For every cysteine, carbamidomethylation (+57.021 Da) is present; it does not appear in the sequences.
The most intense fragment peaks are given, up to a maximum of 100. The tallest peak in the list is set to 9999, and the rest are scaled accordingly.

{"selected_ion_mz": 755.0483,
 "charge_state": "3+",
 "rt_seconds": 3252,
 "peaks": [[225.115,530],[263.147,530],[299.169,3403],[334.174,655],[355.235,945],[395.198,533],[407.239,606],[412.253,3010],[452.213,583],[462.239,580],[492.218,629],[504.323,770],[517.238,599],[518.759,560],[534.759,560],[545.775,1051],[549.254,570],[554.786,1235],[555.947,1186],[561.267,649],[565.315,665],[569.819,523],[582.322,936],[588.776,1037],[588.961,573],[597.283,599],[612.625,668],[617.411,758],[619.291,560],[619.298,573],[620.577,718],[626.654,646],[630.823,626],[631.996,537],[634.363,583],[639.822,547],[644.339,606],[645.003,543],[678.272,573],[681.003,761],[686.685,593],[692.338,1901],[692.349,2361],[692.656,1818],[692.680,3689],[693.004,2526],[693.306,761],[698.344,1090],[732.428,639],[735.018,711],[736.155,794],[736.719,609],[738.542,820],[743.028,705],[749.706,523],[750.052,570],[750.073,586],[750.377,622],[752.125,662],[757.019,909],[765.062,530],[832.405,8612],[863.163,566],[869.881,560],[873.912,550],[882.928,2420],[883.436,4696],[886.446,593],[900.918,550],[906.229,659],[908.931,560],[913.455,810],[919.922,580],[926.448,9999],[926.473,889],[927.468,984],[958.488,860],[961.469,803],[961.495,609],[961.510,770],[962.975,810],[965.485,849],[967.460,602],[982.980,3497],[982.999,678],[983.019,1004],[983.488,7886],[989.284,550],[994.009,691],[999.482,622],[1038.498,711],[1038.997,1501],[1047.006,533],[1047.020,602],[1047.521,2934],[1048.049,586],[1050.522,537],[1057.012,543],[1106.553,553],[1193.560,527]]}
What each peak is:
y8 999.482
y10++ +HT 619.298
y14++ 832.405
y15++ +T 882.928
y16++ +S 926.448
y17++ +I 982.980
y18++ +Q 1047.006
y18+++ 698.344
b3 +GIQ 299.169
b4 +I 412.253
b9 913.455
y15-H2O++ 873.912
y18-NH3++ 1038.498
b6-H2O 582.322
IQI internal 355.235
y15++ 13C 883.436
y17++ 13C 983.488
y18-NH3++ 13C 1038.997
Peptide call: GIQISTPTDLHTSFLNFEDK (prob. 90%)
Intensity explained: 44%
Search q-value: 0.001
Protein's organism: Candidatus Lokiarchaeum
Neutral mass: 2262.123 Da
Order not fixed by the main ion series: G1-I2, P7-D9, H11-T12, S13-K20

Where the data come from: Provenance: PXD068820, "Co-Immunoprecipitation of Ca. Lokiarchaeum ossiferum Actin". The sample derives from Candidatus Lokiarchaeum ossiferum. Conditions of this sample: material: formaldehyde-crosslinked cell lysate; treatment: anti-Lokiactin antibody pull-down; extract: immunoprecipitation, on-bead digest. Peptides were produced with trypsin as the protease. Mass spectrometer: timsTOF HT.